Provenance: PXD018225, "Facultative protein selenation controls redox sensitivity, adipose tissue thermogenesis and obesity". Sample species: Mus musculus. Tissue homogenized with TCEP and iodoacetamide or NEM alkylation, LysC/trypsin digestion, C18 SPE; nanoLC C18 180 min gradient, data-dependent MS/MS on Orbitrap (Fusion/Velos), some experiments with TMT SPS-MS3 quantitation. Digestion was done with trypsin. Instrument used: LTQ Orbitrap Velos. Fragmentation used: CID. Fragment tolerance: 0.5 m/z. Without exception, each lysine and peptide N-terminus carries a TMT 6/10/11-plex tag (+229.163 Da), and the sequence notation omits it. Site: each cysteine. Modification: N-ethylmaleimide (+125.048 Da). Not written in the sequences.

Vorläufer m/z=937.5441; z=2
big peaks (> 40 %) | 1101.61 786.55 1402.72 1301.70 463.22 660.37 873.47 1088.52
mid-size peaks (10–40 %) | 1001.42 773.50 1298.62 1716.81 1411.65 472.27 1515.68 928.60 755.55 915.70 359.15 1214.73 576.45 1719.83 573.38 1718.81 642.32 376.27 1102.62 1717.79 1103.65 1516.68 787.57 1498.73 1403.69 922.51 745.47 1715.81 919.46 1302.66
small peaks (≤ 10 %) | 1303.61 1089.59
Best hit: ELTSICSPIISK - 0.99
Modified residues: only the fixed ones | Elemental formula: C78[13C]8H146N16[15N]2O25S | Calculated mass: 1873.0636 Da | Precursor mass error: +5.3 ppm | Intensity explained: 84% | Protein: Heat shock 70 kDa protein 4 (Hspa4, Q61316) | Residues: 775-786 | Protein's organism: Mus musculus
Interpreted peaks: 376.27 [y1] | 463.22 [y2] | 576.45 [y3] | 786.55 [y5] | 873.47 [y6] | 1101.61 [y7] | 1214.73 [y8] | 1301.70 [y9] | 1402.72 [y10] | 1515.68 [y11] | 359.15 [b1] | 472.27 [b2] | 573.38 [b3] | 660.37 [b4] | 773.50 [b5] | 1001.42 [b6] | 1088.52 [b7] | 1298.62 [b9] | 1411.65 [b10] | 1498.73 [b11] | 642.32 [b4-18] | 755.55 [b5-18] | 745.47 [a5] | 928.60 [prec-18^2] | 787.57 [y5 isotope] | 1089.59 [b7 isotope] | 1102.62 [y7 isotope] | 1302.66 [y9 isotope] | 1403.69 [y10 isotope] | 1516.68 [y11 isotope]